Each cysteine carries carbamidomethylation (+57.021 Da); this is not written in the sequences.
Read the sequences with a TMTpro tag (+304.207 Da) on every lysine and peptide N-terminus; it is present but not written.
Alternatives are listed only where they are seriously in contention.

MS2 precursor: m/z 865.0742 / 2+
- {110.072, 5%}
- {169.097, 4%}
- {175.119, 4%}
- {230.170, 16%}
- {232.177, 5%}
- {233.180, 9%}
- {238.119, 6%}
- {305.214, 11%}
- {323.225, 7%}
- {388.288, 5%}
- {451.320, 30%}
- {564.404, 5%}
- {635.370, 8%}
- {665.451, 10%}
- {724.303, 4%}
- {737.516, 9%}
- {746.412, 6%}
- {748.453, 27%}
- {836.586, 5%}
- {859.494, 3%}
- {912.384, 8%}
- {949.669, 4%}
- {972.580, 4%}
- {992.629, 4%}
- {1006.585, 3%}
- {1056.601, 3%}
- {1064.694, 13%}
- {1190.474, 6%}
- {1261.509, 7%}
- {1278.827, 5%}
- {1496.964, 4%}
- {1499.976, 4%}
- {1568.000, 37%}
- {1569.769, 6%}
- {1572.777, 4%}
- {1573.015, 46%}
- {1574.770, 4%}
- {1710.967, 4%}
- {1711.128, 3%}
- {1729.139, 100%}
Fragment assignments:
451.320 y1+
564.404 y2+
665.451 y3+
992.629 y6+
737.516 b1+
836.586 b2+
949.669 b3+
1064.694 b4+
1278.827 b6+
1729.139 precursor+
305.214 cleaved tag
Peptide: KVLDTIK
Estimated probability: 99%
Next best: none
Modified residues: only the fixed ones
Formula: C61[13C]21H144N12[15N]6O20
Bonds covered: 6 of 6
Protein: Cytochrome c oxidase subunit 5B, mitochondrial (LOC103060412, A0A9F2WGP7)
Position in protein: 54-60
Species: Python bivittatus
Neutral mass: 1728.134 Da
Order taken from the database: none

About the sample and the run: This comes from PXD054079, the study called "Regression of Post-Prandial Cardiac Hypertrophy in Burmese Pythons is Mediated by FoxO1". The specimen is from Python bivittatus. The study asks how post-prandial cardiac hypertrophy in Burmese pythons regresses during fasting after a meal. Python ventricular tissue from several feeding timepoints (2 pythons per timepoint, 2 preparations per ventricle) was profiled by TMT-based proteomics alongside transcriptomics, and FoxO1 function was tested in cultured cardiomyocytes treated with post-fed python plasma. Experimental condition: material: heart ventricle tissue; mixed: pooled feeding timepoints (TMT multiplex). Proteins were cut into peptides with trypsin. MS used: Q Exactive HF-X. Multiply charged fragments may be listed at their singly charged m/z, since the data were charge-deconvoluted.